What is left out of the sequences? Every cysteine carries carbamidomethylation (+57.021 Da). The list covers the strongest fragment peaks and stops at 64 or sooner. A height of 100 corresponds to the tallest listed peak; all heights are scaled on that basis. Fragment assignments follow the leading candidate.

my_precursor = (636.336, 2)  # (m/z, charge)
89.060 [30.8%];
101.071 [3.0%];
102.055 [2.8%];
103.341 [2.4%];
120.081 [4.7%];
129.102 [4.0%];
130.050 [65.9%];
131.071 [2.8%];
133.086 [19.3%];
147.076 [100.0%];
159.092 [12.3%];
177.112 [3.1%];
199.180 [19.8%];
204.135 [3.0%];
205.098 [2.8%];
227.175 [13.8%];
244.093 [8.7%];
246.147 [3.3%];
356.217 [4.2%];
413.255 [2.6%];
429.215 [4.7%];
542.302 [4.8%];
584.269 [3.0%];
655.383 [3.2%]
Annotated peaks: 101.071 [immonium Q], 102.055 [immonium E], 130.050 [y1-NH3], 147.076 [y1], 159.092 [immonium W], 199.180 [a2], 227.175 [b2], 244.093 [int NE], 246.147 [y2], 356.217 [b3], 429.215 [int LEW], 542.302 [b4], 655.383 [b5]
Call: ILEWLNEAGVQ (firm)
Calculated monoisotopic mass: 1270.6558 Da
Share of listed intensity explained: 76%
Source protein: Thioredoxin (CCNA_03653, A0A0H3CDN9)
Termini: one end was not made by the enzyme
Order taken from the database: N6-G9

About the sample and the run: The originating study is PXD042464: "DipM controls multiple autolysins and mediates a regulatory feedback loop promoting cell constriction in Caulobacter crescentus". The material is from Caulobacter vibrioides. Digest: trypsin. Fragmentation by HCD; spectra measured on Q Exactive Plus.